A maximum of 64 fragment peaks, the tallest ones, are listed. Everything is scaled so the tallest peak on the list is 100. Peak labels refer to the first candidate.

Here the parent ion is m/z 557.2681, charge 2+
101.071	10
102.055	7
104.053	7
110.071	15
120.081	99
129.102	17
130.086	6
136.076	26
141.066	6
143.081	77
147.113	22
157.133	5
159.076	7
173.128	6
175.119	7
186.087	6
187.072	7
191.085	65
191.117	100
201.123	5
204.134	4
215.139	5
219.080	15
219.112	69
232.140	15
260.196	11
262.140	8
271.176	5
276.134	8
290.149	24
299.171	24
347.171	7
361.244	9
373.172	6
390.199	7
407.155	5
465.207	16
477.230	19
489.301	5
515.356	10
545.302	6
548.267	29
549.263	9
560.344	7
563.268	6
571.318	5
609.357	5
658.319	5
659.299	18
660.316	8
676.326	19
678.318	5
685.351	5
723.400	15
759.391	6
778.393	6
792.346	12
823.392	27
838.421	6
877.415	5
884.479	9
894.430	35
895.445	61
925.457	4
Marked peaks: {"y1": 147.113, "y2": 262.140, "y3": 390.199, "y4": 477.230, "y5": 548.267, "y6": 676.326, "y7": 823.392, "y8": 894.430, "b2": 219.112, "b3": 290.149, "y1-H2O": 129.102, "y1-NH3": 130.086, "y3-NH3": 373.172, "y6-H2O": 658.319, "y6-NH3": 659.299, "a2": 191.117, "internal AS-H2O": 141.066, "internal AS": 159.076, "internal FQ": 276.134, "internal AFQ": 347.171, "Q immonium": 101.071, "F immonium": 120.081}
Sequence: AFAFQASQDK at M+1 [0.90]
Molecular formula: C50H73N13O16
Calculated mass: 1111.5298 Da
Share of listed intensity explained: 50%
Cleavages seen: 8 of 9
Organism: Homo sapiens

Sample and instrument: Sample organism: Homo sapiens. The sample: material: cell line; strain: TYKNUCP. Digestion: trypsin. Fragmentation type: HCD.